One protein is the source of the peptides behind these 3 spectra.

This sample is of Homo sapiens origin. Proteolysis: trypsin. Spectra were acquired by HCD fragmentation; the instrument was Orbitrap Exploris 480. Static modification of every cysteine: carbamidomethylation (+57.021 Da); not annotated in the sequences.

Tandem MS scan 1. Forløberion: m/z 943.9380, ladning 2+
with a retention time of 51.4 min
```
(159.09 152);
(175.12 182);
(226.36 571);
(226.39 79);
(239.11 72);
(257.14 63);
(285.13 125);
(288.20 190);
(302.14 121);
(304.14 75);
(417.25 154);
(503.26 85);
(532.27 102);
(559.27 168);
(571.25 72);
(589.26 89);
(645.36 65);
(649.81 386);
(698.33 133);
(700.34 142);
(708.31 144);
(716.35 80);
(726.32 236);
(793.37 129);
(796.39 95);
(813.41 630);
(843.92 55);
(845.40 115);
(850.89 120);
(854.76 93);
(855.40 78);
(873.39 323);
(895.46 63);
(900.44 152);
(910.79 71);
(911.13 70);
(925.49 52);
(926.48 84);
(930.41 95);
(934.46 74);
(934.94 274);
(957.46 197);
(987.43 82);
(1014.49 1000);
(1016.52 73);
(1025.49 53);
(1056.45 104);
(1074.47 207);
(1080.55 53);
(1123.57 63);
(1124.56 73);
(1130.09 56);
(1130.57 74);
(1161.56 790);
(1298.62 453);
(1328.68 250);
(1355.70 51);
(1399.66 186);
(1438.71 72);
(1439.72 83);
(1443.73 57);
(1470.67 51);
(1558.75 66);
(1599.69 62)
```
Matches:
* SVDWTHFGGSPPSDEIR 0.99
Identified fragments: 175.12 is y1+, 288.20 is y2+, 417.25 is y3+, 532.27 is y4+, 716.35 is y6+, 813.41 is y7+, 900.44 is y8+, 957.46 is y9+, 1014.49 is y10+, 1161.56 is y11+, 1298.62 is y12+, 649.81 is y12++, 1399.66 is y13+, 700.34 is y13++, 793.37 is y14++, 850.89 is y15++, 302.14 is b3+, 589.26 is b5+, 726.32 is b6+, 873.39 is b7+, 930.41 is b8+, 987.43 is b9+, 1074.47 is b10+, 796.39 is y7-NH3+, 571.25 is b5-H2O+, 708.31 is b6-H2O+, 1056.45 is b10-H2O+, 698.33 is a6+, 845.40 is a7+, 934.94 is p-H2O++, 239.11 is TH internal, 285.13 is HF internal, 159.09 is imm(W)

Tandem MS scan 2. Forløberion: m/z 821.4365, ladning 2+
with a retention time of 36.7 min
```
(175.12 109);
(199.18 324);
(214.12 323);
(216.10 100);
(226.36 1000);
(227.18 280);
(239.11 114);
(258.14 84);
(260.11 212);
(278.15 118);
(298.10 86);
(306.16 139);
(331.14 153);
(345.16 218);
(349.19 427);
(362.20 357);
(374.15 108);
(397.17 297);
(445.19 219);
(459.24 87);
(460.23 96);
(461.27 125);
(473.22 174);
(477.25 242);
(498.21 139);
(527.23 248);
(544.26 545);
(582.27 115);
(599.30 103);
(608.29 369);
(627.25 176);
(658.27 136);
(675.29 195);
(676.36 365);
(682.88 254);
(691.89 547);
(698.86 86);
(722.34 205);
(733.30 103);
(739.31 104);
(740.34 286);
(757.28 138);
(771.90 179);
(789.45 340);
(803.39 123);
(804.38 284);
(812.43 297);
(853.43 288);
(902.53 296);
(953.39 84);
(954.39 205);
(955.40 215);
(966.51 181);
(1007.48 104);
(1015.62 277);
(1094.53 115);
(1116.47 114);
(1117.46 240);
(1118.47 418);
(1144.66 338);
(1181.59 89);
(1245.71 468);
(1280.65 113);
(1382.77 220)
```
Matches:
* VCHTELLLSQVSQK 0.99
Identified fragments: 362.20 is y3+, 461.27 is y4+, 676.36 is y6+, 789.45 is y7+, 902.53 is y8+, 1015.62 is y9+, 1144.66 is y10+, 1245.71 is y11+, 1382.77 is y12+, 691.89 is y12++, 771.90 is y13++, 260.11 is b2+, 397.17 is b3+, 498.21 is b4+, 627.25 is b5+, 740.34 is b6+, 853.43 is b7+, 966.51 is b8+, 1181.59 is b10+, 258.14 is y2-NH3+, 682.88 is y12-H2O++, 722.34 is b6-H2O+, 812.43 is p-H2O++, 199.18 is LL-CO internal, 216.10 is SQ internal, 227.18 is LL internal, 239.11 is HT internal, 298.10 is CH internal

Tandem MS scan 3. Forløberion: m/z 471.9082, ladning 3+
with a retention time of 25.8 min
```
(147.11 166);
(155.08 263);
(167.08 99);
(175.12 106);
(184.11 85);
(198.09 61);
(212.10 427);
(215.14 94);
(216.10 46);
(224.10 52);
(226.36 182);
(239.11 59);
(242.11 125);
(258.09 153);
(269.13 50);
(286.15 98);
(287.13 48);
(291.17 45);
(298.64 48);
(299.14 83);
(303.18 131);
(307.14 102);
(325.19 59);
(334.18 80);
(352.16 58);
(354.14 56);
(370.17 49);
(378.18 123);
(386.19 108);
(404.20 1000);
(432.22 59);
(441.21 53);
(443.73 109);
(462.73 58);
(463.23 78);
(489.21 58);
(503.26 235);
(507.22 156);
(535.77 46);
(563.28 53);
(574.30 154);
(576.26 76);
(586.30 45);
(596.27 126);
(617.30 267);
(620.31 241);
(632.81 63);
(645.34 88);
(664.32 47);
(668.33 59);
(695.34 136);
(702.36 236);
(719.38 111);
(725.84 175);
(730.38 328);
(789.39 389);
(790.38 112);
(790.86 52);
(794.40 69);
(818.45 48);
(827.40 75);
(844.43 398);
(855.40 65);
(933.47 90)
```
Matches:
* LETHDVVIECAK 0.99
Identified fragments: 147.11 is y1+, 378.18 is y3+, 507.22 is y4+, 620.31 is y5+, 719.38 is y6+, 818.45 is y7+, 933.47 is y8+, 535.77 is y9++, 586.30 is y10++, 596.27 is b5+, 298.64 is b5++, 695.34 is b6+, 794.40 is b7+, 489.21 is y4-H2O+, 463.23 is b4-H2O+, 215.14 is a2+, 352.16 is HDV internal, 354.14 is THD internal

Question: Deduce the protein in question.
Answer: Hamartin (TSC1, Q92574).

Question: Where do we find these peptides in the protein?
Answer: LETHDVVIECAK (250-261), SVDWTHFGGSPPSDEIR (673-689), VCHTELLLSQVSQK (821-834).

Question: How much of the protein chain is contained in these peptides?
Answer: Covered: 43 of 1164 residues = 4%.